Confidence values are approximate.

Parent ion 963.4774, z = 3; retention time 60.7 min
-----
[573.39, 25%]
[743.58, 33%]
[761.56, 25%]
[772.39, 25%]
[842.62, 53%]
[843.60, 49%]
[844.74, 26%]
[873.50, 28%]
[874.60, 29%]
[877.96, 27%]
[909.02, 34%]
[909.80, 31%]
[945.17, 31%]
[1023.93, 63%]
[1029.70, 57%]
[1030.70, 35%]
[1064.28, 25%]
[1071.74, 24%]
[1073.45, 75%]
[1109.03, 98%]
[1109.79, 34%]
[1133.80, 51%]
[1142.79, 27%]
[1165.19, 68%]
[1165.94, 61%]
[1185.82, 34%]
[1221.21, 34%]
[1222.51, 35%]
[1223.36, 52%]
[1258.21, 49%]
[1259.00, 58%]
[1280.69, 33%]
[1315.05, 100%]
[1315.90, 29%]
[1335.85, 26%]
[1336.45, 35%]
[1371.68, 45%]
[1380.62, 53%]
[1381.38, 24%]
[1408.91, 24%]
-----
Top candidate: LDLASYRELEAFAQFGSDLDQATQAK isolated at M+1
Reliability: possible
Next best: -
Observed mass: 2887.410 Da (M+1 peak)
Interpreted peaks: y7 at 761.56 | y8 at 874.60 | y12 at 1280.69 | b15^2 at 877.96 | b19^2 at 1064.28 | b21^2 at 1185.82 | b22^2 at 1221.21 | b24^2 at 1335.85 | b12 or y13 at 1408.91

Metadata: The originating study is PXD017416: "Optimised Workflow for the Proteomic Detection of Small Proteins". The sample comes from Bacillus subtilis subsp. subtilis str. 168. The sample: strain: 168 trp+; material: cells (intracellular proteins); extract: Arg-C digest; method: LTQ Orbitrap Elite, CID. Precursor fragmentation: CID. Fragment m/z values are accurate only to about 0.5.